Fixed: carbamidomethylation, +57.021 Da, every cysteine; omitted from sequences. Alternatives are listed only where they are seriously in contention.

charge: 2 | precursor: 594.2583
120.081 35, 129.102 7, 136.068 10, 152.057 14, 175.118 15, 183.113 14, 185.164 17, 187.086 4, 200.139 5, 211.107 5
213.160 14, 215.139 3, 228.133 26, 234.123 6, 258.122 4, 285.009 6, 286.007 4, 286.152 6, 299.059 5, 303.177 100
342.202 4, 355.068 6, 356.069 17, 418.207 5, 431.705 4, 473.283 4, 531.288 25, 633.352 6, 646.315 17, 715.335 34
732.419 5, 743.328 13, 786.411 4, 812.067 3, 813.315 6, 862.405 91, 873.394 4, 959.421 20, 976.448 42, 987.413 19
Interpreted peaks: 175.118 (y(1)), 303.177 (y(2)), 418.207 (y(3)), 531.288 (y(4)), 646.315 (y(5)), 813.315 (y(6)), 228.133 (b(2)), 286.152 (y(2)-NH3), 715.335 (y(6)-H3PO4), 862.405 (y(7)-H3PO4), 431.705 (y(7)-H3PO4²⁺), 976.448 (y(8)-H3PO4), 211.107 (b(2)-NH3), 200.139 (a(2)), 120.081 (Imm-F)
Best match: INFS[Phospho]DLDQR 99%
Formula: C47H75N14O20P | Error: +0.1 ppm | Explained intensity: 66% | Cleavages seen: 7 of 8 | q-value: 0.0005 | Neutral mass: 1186.502 Da | Stretches of unproven order: I1-N2

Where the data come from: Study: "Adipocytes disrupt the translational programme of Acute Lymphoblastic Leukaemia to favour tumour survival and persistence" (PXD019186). Material from Homo sapiens was analysed. Enzyme: trypsin. The spectra were recorded on Q Exactive.